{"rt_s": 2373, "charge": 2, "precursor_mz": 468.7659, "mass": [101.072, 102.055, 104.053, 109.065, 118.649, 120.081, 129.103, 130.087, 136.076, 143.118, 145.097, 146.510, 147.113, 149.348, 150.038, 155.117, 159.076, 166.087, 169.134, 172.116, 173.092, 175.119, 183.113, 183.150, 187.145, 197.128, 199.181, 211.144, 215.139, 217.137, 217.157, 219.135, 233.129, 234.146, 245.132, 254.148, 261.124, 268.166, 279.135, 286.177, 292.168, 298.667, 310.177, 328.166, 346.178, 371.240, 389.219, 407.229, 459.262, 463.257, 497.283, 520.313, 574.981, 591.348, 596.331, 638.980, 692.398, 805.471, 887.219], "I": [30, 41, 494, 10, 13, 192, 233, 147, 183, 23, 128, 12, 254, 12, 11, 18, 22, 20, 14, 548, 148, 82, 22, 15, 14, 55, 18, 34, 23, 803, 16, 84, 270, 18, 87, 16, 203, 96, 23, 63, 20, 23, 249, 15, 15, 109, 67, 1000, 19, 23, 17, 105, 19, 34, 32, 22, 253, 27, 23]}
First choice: MLTALPYK - confident, 99%
Modifications: none
Molecular formula: C44H73N9O11S
Explained intensity: 77%
Precursor neutral mass: 935.517 Da
Fragment ions:
104.05 imm(M)
129.10 y1-H2O
130.09 y1-NH3
136.08 imm(Y)
145.10 TA-CO internal
147.11 y1
173.09 TA internal
183.15 LP-CO internal
187.15 LT-CO internal
197.13 LT-H2O internal
211.14 LP internal
215.14 LT internal
217.14 a2
233.13 PY-CO internal
245.13 b2
261.12 PY internal
268.17 LTA-H2O internal
286.18 LTA internal
292.17 y2-H2O
310.18 y2
328.17 b3-H2O
346.18 b3
389.22 y3-H2O
407.23 y3
520.31 y4
591.35 y5
692.40 y6
805.47 y7

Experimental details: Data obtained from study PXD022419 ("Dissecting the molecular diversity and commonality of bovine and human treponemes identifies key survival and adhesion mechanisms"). Sample details: organism: Treponema pedis; material: cell pellet. Peptides were produced with trypsin as the protease. Instrument used: Q Exactive.